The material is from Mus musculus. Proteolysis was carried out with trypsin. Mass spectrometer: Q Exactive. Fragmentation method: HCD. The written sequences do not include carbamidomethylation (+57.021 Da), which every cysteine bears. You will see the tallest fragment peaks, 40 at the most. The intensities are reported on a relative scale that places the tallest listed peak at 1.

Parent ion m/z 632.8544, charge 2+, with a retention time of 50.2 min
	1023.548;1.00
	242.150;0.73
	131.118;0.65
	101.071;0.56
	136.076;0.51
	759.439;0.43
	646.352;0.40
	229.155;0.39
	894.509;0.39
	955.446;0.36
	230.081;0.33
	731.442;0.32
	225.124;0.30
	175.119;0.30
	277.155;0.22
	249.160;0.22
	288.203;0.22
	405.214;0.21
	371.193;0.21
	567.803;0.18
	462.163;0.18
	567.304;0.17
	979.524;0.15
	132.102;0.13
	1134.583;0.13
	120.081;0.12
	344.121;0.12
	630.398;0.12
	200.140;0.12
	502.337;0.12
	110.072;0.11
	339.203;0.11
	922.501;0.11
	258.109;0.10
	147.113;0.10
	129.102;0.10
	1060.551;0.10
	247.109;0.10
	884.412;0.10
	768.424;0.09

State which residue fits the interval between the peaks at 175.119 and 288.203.
Between the peaks lies a gap of 113.084, matching leucine or isoleucine (L/I), for which the residue mass is 113.084.

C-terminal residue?
That is arginine (R).

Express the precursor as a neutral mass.
A neutral mass of 1263.694 Da follows from (m/z − 1.00728) × 2.

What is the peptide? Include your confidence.
LQEYTQTILR 99%

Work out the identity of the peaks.
imm. Q 101.071 | imm. Y 136.076 | y_1 175.119 | b_2-17 225.124 | b_2 242.150 | int. QE 258.109 | y_2 288.203 | b_3 371.193 | y_4 502.337 | y_9-18^2+ 567.304 | y_9-18^2+ isotope 567.803 | y_5 630.398 | y_6 731.442 | y_7 894.509 | y_8 1023.548 | y_9-17 1134.583
Likely also present: DGNGYISAAELR/2 at m/z 633.32, with b_4 344.121 | y_6 646.352 | y_7 759.439 | y_8 922.501 | y_9 979.524